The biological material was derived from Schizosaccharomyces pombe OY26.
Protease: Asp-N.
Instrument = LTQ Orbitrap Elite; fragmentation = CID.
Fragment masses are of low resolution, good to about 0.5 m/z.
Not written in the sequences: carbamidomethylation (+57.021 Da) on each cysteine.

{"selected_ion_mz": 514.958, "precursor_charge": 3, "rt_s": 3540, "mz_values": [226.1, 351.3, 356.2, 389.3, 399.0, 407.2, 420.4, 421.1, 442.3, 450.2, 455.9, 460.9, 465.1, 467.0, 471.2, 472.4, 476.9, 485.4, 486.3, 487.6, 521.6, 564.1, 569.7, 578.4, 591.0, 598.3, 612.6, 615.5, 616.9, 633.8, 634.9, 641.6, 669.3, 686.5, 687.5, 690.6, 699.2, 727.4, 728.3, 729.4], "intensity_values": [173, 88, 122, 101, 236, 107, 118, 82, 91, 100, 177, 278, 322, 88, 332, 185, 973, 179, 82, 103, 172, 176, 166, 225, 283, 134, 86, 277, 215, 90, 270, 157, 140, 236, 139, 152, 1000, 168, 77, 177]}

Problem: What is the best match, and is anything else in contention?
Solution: DSRKEIQAILNKQ (0.99)

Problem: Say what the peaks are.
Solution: 699.2 = b12++ | 476.9 = y12+++ | 465.1 = b8++ | 615.5 = y5 | 634.9 = b11++ | 686.5 = y6 | 485.4 = y4-NH3 | 729.4 = b6 | 521.6 = b9++ | 687.5 = y6 isotope | 598.3 = b5-H2O or y5-NH3 | 389.3 = y3

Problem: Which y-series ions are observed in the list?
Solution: y3, y5, y6 and y12.

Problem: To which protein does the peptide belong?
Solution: Phospho-2-dehydro-3-deoxyheptonate aldolase, tyrosine-inhibited (aro4, Q9UT09), residues 50 to 62.